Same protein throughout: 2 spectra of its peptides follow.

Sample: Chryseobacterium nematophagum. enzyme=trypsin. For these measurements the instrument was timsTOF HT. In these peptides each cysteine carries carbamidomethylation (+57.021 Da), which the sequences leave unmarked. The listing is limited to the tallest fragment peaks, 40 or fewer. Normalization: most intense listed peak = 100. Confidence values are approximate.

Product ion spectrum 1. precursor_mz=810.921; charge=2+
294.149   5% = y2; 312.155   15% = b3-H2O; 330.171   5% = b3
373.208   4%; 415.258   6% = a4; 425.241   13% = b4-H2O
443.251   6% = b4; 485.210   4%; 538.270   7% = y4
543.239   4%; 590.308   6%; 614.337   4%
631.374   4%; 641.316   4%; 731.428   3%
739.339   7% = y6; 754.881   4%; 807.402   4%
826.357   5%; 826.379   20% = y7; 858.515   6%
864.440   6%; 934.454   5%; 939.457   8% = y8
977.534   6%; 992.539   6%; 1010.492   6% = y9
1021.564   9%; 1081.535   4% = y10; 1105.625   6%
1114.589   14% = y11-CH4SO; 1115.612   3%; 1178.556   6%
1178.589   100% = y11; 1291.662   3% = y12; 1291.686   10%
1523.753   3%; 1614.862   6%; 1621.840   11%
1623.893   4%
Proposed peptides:
1) ELSIPAALSSNPFM[Oxidation]K | 0.99

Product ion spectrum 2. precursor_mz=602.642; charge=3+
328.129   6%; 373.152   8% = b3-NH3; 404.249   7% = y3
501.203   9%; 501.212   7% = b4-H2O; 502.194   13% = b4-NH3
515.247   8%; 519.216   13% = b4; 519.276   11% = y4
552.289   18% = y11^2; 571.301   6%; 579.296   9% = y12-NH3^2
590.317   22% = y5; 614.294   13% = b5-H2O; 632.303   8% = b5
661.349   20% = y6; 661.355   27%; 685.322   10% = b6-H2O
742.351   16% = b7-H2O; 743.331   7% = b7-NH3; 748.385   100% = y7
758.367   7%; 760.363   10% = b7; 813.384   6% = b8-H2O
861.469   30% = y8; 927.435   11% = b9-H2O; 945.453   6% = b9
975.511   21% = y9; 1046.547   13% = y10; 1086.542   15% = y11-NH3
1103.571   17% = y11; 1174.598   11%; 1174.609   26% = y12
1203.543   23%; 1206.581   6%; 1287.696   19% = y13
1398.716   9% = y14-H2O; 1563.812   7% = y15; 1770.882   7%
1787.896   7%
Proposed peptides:
1) QNFEIAGANLSAADKEK | 0.99

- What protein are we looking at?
  Dipeptidyl carboxypeptidase (D1632_05040, A0A3M7LCQ5).

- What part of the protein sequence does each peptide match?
  ELSIPAALSSNPFMK (30-44), QNFEIAGANLSAADKEK (172-188).

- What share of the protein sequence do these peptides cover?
  They account for 32 of the protein's 712 residues (4%).